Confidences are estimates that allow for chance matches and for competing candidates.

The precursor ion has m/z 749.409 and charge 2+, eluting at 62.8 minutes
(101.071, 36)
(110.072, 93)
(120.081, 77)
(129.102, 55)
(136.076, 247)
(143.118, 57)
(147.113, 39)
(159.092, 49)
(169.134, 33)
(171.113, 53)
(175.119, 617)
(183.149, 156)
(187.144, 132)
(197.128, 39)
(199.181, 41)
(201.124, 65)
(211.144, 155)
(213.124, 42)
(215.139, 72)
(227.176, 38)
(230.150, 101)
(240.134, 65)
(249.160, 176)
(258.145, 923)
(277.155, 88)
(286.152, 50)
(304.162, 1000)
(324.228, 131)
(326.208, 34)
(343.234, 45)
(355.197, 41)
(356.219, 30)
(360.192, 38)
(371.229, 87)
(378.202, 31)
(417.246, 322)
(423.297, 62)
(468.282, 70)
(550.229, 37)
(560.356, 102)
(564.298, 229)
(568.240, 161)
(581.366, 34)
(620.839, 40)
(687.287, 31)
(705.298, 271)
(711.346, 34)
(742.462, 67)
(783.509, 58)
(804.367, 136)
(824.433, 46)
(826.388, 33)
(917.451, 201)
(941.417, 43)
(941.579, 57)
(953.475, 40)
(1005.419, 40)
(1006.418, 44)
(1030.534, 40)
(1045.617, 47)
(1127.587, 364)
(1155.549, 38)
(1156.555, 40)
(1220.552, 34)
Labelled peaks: {"y1 +R": 175.119, "y2 +E": 304.162, "y3 +L": 417.246, "y4 +C[Trioxidation]": 568.240, "y5 +H": 705.298, "y6 +V": 804.367, "y7 +L": 917.451, "y8 +I": 1030.534, "y9 +P": 1127.587, "y9++": 564.298, "y10++ +L": 620.839, "b3 +SGI": 258.145, "b4 +L": 371.229, "b5 +P": 468.282, "b6 +I": 581.366, "y2-H2O": 286.152, "y4-H2O": 550.229, "y5-H2O": 687.287, "b3-H2O": 240.134, "a3": 230.150, "a4": 343.234, "internal-GI-CO": 143.118, "internal-GI": 171.113, "internal-LP-CO": 183.149, "internal-IL-CO": 199.181, "internal-LP": 211.144, "internal-IL": 227.176, "internal-ILP": 324.228, "internal-PILV": 423.297, "internal-PILVH": 560.356, "internal-PILVHC[Trioxidation]": 711.346, "imm(H)": 110.072}
Hits:
  SGILPILVHC[Trioxidation]LER 0.90
PTMs: trioxidation on C10; Theoretical neutral mass: 1496.8021 Da; Share of listed intensity explained: 75%; Cleavages seen: 10 of 12; From protein: Importin subunit alpha-3 (Kpna4, O35343); Protein positions: 113-125; Precursor neutral mass: 1496.803 Da; Order not shown by the fragments: S1-I3

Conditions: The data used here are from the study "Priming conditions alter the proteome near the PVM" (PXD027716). Species: Mus musculus. Experimental condition: strain: T. gondii ME49 expressing GFP and luciferase; material: bone marrow-derived dendritic cells; treatment: Toxoplasma gondii infection; time: 2 h post-infection. Digested with trypsin. The spectra come from Q Exactive HF, and fragmentation was by HCD.